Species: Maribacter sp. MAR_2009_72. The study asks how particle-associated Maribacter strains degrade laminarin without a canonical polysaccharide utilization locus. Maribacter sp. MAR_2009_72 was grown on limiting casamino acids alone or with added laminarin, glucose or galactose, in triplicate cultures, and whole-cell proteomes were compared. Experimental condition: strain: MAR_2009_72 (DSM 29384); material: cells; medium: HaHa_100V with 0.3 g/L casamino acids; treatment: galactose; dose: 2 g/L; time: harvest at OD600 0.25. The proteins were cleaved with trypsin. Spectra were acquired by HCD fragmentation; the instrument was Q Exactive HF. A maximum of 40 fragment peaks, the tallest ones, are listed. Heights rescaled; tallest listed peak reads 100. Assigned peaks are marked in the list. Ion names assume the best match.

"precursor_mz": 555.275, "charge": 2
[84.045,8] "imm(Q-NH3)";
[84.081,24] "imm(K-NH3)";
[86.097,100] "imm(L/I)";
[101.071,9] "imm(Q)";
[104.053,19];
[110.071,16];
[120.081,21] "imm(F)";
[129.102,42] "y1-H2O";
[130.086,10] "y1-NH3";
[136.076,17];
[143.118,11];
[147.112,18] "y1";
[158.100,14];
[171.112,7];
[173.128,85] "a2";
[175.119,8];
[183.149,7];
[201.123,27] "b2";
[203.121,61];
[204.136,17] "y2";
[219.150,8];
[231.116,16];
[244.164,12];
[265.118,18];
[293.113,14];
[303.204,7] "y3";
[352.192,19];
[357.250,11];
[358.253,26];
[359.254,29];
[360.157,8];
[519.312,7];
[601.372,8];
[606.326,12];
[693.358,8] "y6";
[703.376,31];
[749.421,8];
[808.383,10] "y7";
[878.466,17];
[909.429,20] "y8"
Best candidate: SLTDQDFVGK
Assignment confidence: secure
PTMs: none
Monoisotopic mass: 1108.5401 Da
Matched intensity: 50%
Bonds covered: 6 of 9
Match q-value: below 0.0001
Order taken from the database: S1-L2, Q5-F7
Probable co-eluting peptide: MVEMVSTIAK (2+), giving 231.116 b2, 360.157 b3, 519.312 y5, 749.421 y7, 878.466 y8